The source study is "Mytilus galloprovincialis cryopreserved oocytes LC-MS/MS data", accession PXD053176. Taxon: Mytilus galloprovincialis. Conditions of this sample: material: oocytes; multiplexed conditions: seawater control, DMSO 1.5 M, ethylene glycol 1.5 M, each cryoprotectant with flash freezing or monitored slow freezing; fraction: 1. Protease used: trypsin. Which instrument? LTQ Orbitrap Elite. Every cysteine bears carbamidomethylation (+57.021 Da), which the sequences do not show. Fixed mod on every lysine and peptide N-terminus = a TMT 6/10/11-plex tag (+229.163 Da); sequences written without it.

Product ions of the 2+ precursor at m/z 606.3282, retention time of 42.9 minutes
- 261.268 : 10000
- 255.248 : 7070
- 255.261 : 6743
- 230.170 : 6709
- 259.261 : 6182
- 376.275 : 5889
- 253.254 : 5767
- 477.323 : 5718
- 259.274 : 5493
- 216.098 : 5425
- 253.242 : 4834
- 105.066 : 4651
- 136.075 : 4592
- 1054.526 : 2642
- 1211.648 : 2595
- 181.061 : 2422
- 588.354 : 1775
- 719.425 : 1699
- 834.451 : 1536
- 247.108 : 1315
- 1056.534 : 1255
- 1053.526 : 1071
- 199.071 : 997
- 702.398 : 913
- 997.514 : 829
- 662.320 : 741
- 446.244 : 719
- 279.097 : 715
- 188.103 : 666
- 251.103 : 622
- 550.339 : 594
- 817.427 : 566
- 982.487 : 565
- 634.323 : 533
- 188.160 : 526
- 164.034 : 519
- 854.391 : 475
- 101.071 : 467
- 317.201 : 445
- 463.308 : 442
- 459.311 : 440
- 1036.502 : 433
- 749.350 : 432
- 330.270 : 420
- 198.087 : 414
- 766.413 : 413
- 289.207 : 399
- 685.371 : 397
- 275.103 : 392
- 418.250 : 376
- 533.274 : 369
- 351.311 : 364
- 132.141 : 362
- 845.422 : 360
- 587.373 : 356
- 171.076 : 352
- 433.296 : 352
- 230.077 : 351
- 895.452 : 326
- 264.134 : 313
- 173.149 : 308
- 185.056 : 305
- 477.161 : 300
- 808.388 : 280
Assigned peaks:
230.170	whole tag
289.207	a1
317.201	b1
376.275	y1
418.250	a2
446.244	b2
463.308	y2
533.274	b3
550.339	y3
634.323	a4
662.320	b4
749.350	b5
766.413	y5
895.452	y6
1211.648	precursor
Potential peptides:
1. SESESSK (confidence 90%)
Chemical formula: C44[13C]8H88N10[15N]2O20
Precursor mass error: -2.3 ppm
Explained intensity: 18%
Bonds covered: 6 of 6
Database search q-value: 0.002
Taxon: Mytilus galloprovincialis
Observed mass: 1210.642 Da
Order not shown by the fragments: none